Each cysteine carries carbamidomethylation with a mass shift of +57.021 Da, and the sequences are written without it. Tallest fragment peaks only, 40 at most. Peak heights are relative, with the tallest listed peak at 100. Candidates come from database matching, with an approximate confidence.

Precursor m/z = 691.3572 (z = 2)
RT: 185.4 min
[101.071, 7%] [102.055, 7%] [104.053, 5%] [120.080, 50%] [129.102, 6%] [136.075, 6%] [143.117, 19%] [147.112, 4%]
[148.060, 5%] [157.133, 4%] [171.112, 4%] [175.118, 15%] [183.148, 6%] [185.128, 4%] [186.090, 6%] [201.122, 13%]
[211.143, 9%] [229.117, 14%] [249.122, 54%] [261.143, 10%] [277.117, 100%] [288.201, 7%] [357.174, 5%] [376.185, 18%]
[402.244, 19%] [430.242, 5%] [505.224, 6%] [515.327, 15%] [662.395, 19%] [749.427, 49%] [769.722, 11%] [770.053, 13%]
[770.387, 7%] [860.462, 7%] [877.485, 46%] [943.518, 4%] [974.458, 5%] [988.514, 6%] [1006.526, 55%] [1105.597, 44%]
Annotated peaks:
277.117	b_2
1006.526	y_8
249.122	a_2
120.080	immonium F
749.427	y_6
877.485	y_7
1105.597	y_9
402.244	y_3
662.395	y_5
376.185	b_3
515.327	y_4
175.118	y_1
229.117	internal EV
201.122	internal EV-CO
860.462	y_7-NH3
288.201	y_2
102.055	immonium E
101.071	immonium Q
988.514	y_8-H2O
505.224	b_4
357.174	internal VEQ
430.242	y_7-H2O^2+
Rank 1: FEVEQSFINLR
ID confidence: 99%
Modifications: none; Calculated mass: 1380.7038 Da; Share of listed intensity explained: 82%; Bond coverage: 9 of 10; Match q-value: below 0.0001; Observed mass: 1380.700 Da

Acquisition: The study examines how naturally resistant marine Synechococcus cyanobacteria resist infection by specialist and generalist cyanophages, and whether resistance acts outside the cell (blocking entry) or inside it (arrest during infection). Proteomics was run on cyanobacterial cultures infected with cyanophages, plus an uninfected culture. Sample details: organism: Synechococcus; treatment: cyanophage infection. The digestion used trypsin. Mass spectrometer: Q Exactive. Fragmentation method: HCD.